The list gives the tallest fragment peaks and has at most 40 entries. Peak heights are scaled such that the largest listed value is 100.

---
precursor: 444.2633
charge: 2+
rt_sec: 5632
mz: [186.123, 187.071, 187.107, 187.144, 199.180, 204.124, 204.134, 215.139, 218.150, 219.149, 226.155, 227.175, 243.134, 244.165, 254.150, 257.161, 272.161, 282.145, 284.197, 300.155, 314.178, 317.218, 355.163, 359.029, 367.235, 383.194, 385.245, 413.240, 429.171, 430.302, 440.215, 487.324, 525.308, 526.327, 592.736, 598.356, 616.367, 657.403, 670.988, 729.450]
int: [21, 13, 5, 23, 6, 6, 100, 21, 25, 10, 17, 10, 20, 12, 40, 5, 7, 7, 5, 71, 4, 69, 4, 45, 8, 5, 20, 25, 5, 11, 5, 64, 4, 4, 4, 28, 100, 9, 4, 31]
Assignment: GTIEGLIGK (confidence 0.99)
Modified residues: none
Matched intensity: 80%
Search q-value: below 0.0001
Source protein: Glucokinase, putative (CT2007, Q8KAZ1)
Residues: 190-198
Organism: Chlorobaculum tepidum
Stretches of unproven order: G1-T2, G8-K9
Annotation:
186.123 → y2-18
187.071 → EG internal
187.107 → y2-17
187.144 → TI-28 internal
199.180 → LI-28 internal
204.134 → y2
215.139 → TI internal
227.175 → LI internal
243.134 → IE internal
244.165 → y5^2+
254.150 → b3-18
272.161 → b3
282.145 → IEG-18 internal
284.197 → GLI internal
300.155 → IEG internal
317.218 → y3
383.194 → b4-18
413.240 → IEGL internal
430.302 → y4
440.215 → b5-18
487.324 → y5
598.356 → y6-18
616.367 → y6
729.450 → y7

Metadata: Sample origin: Chlorobaculum tepidum TLS. Sample conditions: material: whole cell lysate; time: 40 hours post incubation. Peptides were produced with trypsin as the protease. Precursors were fragmented using HCD.